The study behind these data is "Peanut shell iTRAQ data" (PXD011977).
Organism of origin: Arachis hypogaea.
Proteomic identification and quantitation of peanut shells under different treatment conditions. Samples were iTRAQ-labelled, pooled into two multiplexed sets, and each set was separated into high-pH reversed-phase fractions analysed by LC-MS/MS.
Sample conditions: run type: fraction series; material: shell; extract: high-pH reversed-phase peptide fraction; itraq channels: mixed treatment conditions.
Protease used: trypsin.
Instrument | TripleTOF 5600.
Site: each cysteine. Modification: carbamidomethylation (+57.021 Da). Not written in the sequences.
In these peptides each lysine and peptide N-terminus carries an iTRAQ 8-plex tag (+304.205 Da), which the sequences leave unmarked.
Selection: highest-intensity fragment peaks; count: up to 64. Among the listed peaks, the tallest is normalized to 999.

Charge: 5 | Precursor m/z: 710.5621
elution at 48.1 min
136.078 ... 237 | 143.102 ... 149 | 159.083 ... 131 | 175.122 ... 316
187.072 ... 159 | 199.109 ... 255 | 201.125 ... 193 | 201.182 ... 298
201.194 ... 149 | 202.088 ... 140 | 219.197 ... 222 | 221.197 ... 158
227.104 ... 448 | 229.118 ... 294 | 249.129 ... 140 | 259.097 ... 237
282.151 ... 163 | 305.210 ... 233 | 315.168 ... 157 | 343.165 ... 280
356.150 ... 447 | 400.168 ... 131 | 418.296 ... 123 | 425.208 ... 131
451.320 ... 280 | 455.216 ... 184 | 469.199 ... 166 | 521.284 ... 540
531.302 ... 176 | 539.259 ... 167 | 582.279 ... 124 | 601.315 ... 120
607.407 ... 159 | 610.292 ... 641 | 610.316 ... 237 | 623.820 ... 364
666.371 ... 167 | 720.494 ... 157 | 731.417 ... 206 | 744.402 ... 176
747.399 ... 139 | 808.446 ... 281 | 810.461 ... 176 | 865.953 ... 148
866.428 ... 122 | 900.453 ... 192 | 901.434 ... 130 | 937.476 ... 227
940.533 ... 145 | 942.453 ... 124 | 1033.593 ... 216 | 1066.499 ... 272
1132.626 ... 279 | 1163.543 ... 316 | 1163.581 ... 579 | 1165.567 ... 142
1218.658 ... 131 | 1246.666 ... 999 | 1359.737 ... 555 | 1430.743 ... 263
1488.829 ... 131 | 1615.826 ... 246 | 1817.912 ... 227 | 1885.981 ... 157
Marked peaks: 175.122 = y1 +R, 425.208 = y3 +SY, 539.259 = y4 +N, 610.292 = y5 +A, 808.446 = y7 +VV, 937.476 = y8 +E, 1066.499 = y9 +E, 1163.581 = y10 +P, 582.279 = y10^2, 521.284 = b2 +TD, 531.302 = b7^2, 1132.626 = b8 +A, 1246.666 = b9 +N, 1359.737 = b10 +L, 744.402 = b12^2 +AG, 865.953 = b14^2 +EN, 1817.912 = b15 +S, 901.434 = y16-NH3^2, 747.399 = b4-NH3, 900.453 = b15-H2O^2, 187.072 = internal GE, 199.109 = internal PE-CO, 201.125 = internal SI, 227.104 = internal PE, 229.118 = internal ID, 315.168 = internal NSI, 455.216 = internal PEEV, 136.078 = immonium Y, 305.210 = cleaved tag
Possible peptides: {"TDSRPSIANLAGENSIIDNLPEEVVANSYR": "99%"}
Modifications: only the fixed ones | Molecular formula: C144[13C]7H246N43[15N]O54 | Theoretical neutral mass: 3547.8061 Da | Intensity explained: 55% | Backbone bonds with an ion: 16 of 29 | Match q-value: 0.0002 | Observed mass: 3547.774 Da | Order not fixed by the main ion series: T1-D2, S3-I7, A11-G12, E13-N14, I16-L20, S28-Y29